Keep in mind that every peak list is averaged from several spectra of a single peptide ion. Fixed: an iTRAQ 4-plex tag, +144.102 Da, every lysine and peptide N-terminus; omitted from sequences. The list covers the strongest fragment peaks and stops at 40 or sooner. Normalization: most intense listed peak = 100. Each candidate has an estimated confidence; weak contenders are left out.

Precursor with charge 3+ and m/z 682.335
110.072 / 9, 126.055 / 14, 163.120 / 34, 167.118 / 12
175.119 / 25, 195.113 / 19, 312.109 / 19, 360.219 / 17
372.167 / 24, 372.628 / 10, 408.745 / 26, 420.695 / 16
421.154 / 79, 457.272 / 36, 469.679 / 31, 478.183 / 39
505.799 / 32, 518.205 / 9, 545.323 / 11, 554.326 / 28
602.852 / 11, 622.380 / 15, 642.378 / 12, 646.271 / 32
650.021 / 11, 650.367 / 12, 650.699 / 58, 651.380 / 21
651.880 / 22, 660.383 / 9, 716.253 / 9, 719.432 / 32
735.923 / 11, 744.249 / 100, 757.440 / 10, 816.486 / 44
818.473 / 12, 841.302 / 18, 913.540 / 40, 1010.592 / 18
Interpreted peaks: 167.118 (internal PP-CO) | 175.119 (y1) | 195.113 (internal PP) | 312.109 (b1) | 360.219 (y6^2+) | 408.745 (y7^2+) | 457.272 (y8^2+) | 478.183 (b3-H3PO4) | 505.799 (y9^2+) | 545.323 (internal PPPPR) | 554.326 (y10^2+) | 602.852 (y11^2+) | 622.380 (y5) | 642.378 (internal PPPPPR) | 646.271 (b5-H3PO4) | 651.380 (y12^2+) | 651.880 (y12^2+ isotope) | 716.253 (a5) | 719.432 (y6) | 744.249 (b5) | 816.486 (y7) | 841.302 (b6) | 913.540 (y8) | 1010.592 (y9)
Interpretation: S[Phospho]PS[Phospho]PAPPPPPPPPPPRR
Confidence in the match: high
Backbone bonds with an ion: 10 of 16
Protein: Serine/arginine repetitive matrix protein 1 (Srrm1, Q52KI8)
Residues: 572-588

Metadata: The sample was sourced from Mus musculus. Ion dissociation was performed by HCD.